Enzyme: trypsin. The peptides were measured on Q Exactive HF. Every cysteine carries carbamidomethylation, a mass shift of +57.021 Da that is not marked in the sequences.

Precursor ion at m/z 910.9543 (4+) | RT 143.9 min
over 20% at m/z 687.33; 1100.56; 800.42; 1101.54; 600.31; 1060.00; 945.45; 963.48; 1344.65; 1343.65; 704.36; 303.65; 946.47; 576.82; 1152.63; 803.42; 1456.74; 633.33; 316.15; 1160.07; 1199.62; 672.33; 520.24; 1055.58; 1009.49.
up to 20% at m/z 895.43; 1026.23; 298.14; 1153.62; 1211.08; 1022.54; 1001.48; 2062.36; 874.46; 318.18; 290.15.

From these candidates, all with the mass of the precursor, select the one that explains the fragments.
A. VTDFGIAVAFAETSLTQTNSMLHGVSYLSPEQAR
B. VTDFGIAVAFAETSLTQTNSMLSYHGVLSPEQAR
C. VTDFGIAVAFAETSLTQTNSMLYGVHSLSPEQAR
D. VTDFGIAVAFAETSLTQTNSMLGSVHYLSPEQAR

D; VTDFGIAVAFAETSLTQTNSMLGSVHYLSPEQAR. Ion types: b and y; matched: 17 for A, 16 for B, 16 for C and 19 for D.

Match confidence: 0.99
Peak assignments:
- AFA internal, 290.15
- b3-H2O, 298.14
- b3, 316.15
- b5, 520.24
- y5, 600.31
- b6, 633.33
- y12²⁺, 672.33
- y6, 687.33
- b7, 704.36
- y7, 800.42
- b8, 803.42
- b9, 874.46
- y17²⁺, 945.45
- y8-NH3, 946.47
- y8, 963.48
- y18²⁺, 1009.49
- y19²⁺, 1060.00
- y9, 1100.56
- y21²⁺, 1160.07
- y10, 1199.62
- y12, 1343.65
- y12 isotope, 1344.65
- y13, 1456.74